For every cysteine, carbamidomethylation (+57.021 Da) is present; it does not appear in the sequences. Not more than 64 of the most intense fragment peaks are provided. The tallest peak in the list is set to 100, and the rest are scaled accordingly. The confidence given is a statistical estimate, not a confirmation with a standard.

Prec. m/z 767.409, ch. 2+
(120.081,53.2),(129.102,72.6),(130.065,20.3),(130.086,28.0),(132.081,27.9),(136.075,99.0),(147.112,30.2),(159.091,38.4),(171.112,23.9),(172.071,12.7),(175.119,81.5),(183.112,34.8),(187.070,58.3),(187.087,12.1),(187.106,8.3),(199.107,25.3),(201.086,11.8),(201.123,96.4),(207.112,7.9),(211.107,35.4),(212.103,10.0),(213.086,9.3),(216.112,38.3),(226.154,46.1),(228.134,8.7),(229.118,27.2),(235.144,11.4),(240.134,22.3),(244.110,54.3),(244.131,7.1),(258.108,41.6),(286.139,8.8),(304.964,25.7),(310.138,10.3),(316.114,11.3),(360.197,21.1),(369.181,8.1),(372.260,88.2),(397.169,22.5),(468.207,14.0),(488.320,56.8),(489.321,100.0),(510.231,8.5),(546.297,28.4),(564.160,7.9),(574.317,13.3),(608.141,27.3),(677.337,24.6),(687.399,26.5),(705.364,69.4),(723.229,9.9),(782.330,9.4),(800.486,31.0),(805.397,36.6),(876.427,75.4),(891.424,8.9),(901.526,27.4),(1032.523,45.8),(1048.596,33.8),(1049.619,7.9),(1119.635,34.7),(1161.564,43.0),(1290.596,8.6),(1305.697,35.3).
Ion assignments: {"120.081": "Imm-F", "129.102": "y1-H2O", "130.086": "y1-NH3", "147.112": "y1", "201.123": "a2", "211.107": "b2-H2O", "229.118": "b2", "258.108": "int. GEA", "286.139": "b3", "372.260": "y3", "397.169": "b4-H2O", "468.207": "b5-H2O", "574.317": "y5", "687.399": "y6", "800.486": "y7", "901.526": "y8", "1048.596": "y9", "1119.635": "y10", "1305.697": "y12"}
Peptide: EVGEAFTILSDPKK, probability 99%
PTMs: none | Calculated mass: 1532.8086 Da | Intensity explained: 35% | Protein: DnaJ homolog subfamily C member 7 (Dnajc7, Q9QYI3) | Position in protein: 430-443
Probably mixed in: GWEEGVAQMSVGQR (2+, m/z 767.36): y1 175.119, y3 360.197, y5 546.297, y6 677.337, y7 805.397, y8 876.427, y10 1032.523, y11 1161.564, y12 1290.596

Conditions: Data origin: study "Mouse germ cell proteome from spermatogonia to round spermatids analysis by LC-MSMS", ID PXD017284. The sample was prepared from Mus musculus. The protease used was trypsin. Instrument: Q Exactive HF; fragmentation: HCD.